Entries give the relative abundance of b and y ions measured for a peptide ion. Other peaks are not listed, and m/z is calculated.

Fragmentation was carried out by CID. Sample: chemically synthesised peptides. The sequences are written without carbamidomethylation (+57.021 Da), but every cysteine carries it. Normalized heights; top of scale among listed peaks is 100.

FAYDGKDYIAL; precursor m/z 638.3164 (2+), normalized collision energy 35
572.769[100] b10^2|1073.494[85] b9|529.264[43] y9^2
1057.520[39] y9|894.457[28] y8|1144.531[25] b10
537.251[24] b9^2|203.139[23] y2|779.430[17] y7
497.203[16] b4|219.113[14] b2|960.410[14] b8
382.176[11] b3|594.313[5] y5|682.320[5] b6
480.709[3] b8^2|554.225[3] b5|797.346[3] b7
316.223[2] y3|479.286[2] y4|564.782[2] y10^2
722.408[2] y6|1128.557[2] y10

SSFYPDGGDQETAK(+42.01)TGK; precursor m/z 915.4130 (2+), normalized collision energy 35
1345.623[100] y13|673.315[83] y13^2|754.847[57] y14^2
1133.543[20] y11|828.381[15] y15^2|647.372[14] y6
475.287[11] y4|1355.539[9] b13|485.203[8] b4
546.325[7] y5|776.415[7] y7|1183.454[7] b11
1248.570[7] y12|322.140[6] b3|1076.522[6] y10
904.473[5] y8|697.283[4] b6|871.897[4] y16^2
1019.500[4] y9|1284.501[4] b12|1054.411[3] b10
1508.686[3] y14|926.353[2] b9|567.275[1] y11^2
582.256[1] b5|624.789[1] y12^2|811.326[1] b8
813.850[1] b15^2

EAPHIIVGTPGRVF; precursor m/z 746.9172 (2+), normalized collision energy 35
945.552[100] y9|646.877[91] y12^2|832.468[48] y8
733.399[43] y7|548.283[39] b5|664.378[38] b13^2
575.330[35] y5|676.378[19] y6|529.821[18] y10^2
760.435[18] b7|1058.636[18] y10|661.367[17] b6
918.504[17] b9|1072.579[15] b11|682.396[14] y13^2
614.844[10] b12^2|416.737[8] y8^2|421.256[8] y3
817.457[8] b8|435.199[7] b4|598.351[4] y11^2
409.232[3] b8^2|478.277[2] y4|536.793[2] b11^2
1195.695[2] y11|298.140[1] b3|459.756[1] b9^2
1292.747[1] y12

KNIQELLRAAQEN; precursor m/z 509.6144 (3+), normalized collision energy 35
633.370[100] b11^2|697.891[99] b12^2|498.303[91] b8^2
569.341[62] b10^2|420.253[18] b7^2|533.822[18] b9^2
642.849[17] y11^2|390.162[9] y3|363.711[7] b6^2
613.330[6] b5|262.103[4] y2|356.229[4] b3
726.414[4] b6|243.145[3] b2|532.236[3] y5
699.870[3] y12^2|344.672[2] y6^2|484.288[2] b4
688.337[2] y6|461.199[1] y4

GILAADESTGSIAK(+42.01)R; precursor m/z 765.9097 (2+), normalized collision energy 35
673.399[100] y6|416.262[97] y3|861.479[75] y8
1105.548[67] y10|757.373[66] b8|774.447[56] y7
616.378[52] y5|529.346[46] y4|1176.585[45] y11
990.521[40] y9|680.857[36] y13^2|670.341[34] b7
1115.558[34] b12|1356.701[33] b14|345.224[31] y2
858.420[31] b9|1002.474[25] b11|1186.595[25] b13
915.442[23] b10|1247.623[21] y12|624.315[17] y12^2
426.271[16] b5|541.298[13] b6|355.234[11] b4
284.197[10] b3|553.278[2] y10^2|588.796[2] y11^2
737.399[2] y14^2|1360.707[1] y13

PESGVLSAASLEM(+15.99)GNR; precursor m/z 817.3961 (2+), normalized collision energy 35
1051.484[100] y10|1164.568[76] y11|893.415[61] y8
964.452[45] y9|583.309[39] b6|735.345[31] y6
470.225[28] b5|622.261[28] y5|741.378[19] b8
493.219[16] y4|670.341[15] b7|314.135[14] b3
371.156[13] b4|899.447[11] b10|1320.658[11] y13
1407.690[11] y14|482.729[10] y9^2|822.377[10] y7
1012.531[9] b11|346.183[8] y3|1141.573[8] b12
1263.636[8] y12|582.788[6] y11^2|632.322[5] y12^2
660.832[5] y13^2|704.348[5] y14^2|768.870[5] y15^2
447.211[3] y8^2|289.162[2] y2|526.245[2] y10^2
1288.609[2] b13|1345.630[2] b14|1459.673[2] b15
1536.732[2] y15

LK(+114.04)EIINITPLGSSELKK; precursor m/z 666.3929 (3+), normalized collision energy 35
958.557[100] y9|479.782[83] y9^2|821.475[54] y15^2
825.483[35] b6|520.311[29] b8^2|748.420[29] y7
530.306[24] y10^2|1039.615[23] b8|938.567[18] b7
469.787[16] b7^2|756.953[14] y14^2|1059.604[12] y10
711.440[11] b5|356.229[9] b2|413.245[9] b6^2
700.411[9] y13^2|861.504[9] y8|926.033[9] b16^2
485.272[8] b3|598.356[8] b4|691.398[8] y6
243.140[6] b3^2|586.848[6] y11^2|568.837[4] b9^2
604.366[4] y5|643.869[4] y12^2|388.292[3] y3
431.256[3] y8^2|697.406[3] b12^2|805.443[3] b14^2
517.334[2] y4|625.379[2] b10^2|942.544[2] y16^2
299.682[1] b4^2|1172.688[1] y11